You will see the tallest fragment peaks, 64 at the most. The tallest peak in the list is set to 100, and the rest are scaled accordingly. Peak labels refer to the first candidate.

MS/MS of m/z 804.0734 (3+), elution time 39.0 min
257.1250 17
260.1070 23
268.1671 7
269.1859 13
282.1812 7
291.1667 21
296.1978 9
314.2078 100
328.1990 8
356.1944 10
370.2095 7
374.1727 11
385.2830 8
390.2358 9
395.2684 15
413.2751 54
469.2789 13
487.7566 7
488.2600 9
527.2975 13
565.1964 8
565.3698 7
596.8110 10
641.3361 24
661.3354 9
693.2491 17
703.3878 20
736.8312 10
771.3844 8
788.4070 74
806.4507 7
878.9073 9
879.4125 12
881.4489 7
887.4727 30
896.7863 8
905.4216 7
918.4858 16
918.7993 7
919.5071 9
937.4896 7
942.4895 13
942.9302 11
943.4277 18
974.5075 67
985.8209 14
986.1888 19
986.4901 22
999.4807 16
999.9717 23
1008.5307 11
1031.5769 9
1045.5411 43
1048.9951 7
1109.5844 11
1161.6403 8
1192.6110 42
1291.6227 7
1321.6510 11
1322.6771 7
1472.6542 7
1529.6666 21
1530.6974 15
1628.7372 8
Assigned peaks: y3 +GSK = 291.17, y4 +V = 390.24, y5 +H = 527.30, y6 +N = 641.34, y7 +F = 788.41, y8 +V = 887.47, y9 +S = 974.51, y9^2 = 487.76, y10 +A = 1045.54, y11 +F = 1192.61, y11^2 = 596.81, y12 +E = 1321.65, y12^2 = 661.34, y13 +C[+47.9847] = 1472.65, y13^2 = 736.83, y14 +G = 1529.67, y15 +V = 1628.74, y17^2 +GA = 878.91, y19^2 +GA = 942.93, y20^2 +L = 999.48, y21^2 +V = 1049.00, b3 +SII = 314.21, b4 +V = 413.28, y7-NH3 = 771.38, y18-H2O^2 = 905.42, b3-H2O = 296.20, b4-H2O = 395.27, b6-H2O = 565.37, a4 = 385.28, GAGA internal = 257.13, y17^2 iso1 = 879.41, y19^2 iso1 = 943.43
Potential peptides: {"SIIVLGAGAVGC[+47.9847]EFASVFNHVGSK": "probable, 90%"}
Elemental formula: C106H168N28O34S
Calculated mass: 2409.1998 Da
Share of listed intensity explained: 65%
Neutral mass: 2409.198 Da
Order not fixed by the main ion series: S1-I3, G6-A7, G8-A9, G22-K24

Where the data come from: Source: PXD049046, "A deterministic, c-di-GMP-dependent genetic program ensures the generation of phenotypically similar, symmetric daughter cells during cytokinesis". organism=Myxococcus xanthus. The study asks how the diguanylate cyclase DmxA is recruited to the cell division site in Myxococcus xanthus and how its cytokinesis-timed c-di-GMP burst yields phenotypically similar daughter cells. Proximity labelling with miniTurbo-tagged baits (DmxA, FtsK) versus an sfGFP-miniTurbo control was used in cephalexin-treated cells to find divisome partners. Sample conditions: material: cells; treatment: biotin 100 µM and cephalexin 35 µg/ml; time: 4 h; medium: 1% CTT liquid medium; extract: streptavidin enrichment of biotinylated proteins, on-bead tryptic digest. Proteolysis: trypsin. Acquisition details: instrument Orbitrap Exploris 480, fragmentation HCD.